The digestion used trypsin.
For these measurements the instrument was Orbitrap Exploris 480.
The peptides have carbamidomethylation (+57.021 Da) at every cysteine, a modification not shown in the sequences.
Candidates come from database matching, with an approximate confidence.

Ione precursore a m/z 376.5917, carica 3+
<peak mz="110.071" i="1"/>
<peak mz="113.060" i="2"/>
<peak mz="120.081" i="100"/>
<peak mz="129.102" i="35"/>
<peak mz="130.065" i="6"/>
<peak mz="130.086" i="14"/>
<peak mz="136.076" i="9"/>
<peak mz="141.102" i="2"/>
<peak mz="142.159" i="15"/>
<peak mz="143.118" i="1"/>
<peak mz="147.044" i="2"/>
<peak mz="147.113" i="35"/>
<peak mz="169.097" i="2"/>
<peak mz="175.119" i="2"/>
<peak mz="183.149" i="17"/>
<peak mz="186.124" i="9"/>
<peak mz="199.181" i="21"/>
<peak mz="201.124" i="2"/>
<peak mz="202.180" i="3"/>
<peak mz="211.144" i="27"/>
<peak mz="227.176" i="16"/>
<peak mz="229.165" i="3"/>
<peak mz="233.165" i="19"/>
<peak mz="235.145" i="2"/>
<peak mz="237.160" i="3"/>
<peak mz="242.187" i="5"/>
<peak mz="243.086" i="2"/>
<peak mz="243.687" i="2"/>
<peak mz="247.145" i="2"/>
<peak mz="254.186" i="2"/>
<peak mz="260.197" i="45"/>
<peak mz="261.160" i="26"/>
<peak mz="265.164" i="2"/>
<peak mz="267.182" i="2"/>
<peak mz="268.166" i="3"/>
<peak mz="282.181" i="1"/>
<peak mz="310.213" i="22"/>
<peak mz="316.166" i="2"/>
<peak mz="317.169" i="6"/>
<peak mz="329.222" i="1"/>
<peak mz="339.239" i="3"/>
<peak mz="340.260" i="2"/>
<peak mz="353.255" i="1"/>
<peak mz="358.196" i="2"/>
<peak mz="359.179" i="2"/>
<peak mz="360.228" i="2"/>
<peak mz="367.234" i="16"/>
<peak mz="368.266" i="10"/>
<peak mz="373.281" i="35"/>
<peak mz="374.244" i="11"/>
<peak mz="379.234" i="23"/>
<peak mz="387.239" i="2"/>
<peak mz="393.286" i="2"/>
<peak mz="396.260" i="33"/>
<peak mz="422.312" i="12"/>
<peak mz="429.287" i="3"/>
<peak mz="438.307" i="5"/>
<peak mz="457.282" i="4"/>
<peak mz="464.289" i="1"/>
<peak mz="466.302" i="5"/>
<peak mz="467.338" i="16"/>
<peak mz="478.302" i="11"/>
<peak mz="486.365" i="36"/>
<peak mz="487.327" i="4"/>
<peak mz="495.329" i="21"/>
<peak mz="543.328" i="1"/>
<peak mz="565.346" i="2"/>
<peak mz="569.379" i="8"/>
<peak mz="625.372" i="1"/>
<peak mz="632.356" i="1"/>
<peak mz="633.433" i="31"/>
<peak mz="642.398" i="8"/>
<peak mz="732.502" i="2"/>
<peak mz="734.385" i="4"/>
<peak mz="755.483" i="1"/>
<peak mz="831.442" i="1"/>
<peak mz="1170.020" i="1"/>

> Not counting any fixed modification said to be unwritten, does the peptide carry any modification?
Negative.

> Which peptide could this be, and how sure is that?
* GKPLVFLILK	99%

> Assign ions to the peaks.
147.113: y1
260.197: y2
373.281: y3
486.365: y4
243.687: y4++
633.433: y5
732.502: y6
186.124: b2
396.260: b4
495.329: b5
642.398: b6
755.483: b7
129.102: y1-H2O
130.086: y1-NH3
242.187: y2-H2O
169.097: b2-NH3
265.164: b3-H2O
379.234: b4-NH3
478.302: b5-NH3
625.372: b6-NH3
368.266: a4
183.149: int PL-CO
199.181: int LI-CO
211.144: int PL
227.176: int LI
233.165: int FL-CO
247.145: int VF
261.160: int FL
310.213: int PLV
339.239: int KPL
340.260: int LIL
360.228: int LVF
374.244: int FLI
438.307: int KPLV
457.282: int PLVF
487.327: int FLIL
120.081: F immonium

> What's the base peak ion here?
For m/z 120.081, the assignment is F immonium: the immonium ion of phenylalanine.

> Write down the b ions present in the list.
b2, b4, b5, b6 and b7.

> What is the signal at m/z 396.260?
The ion at m/z 396.260 is b4, corresponding to the first 4 residues (GKPL), charge 1+.

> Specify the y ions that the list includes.
y1, y2, y3, y4, y5 and y6.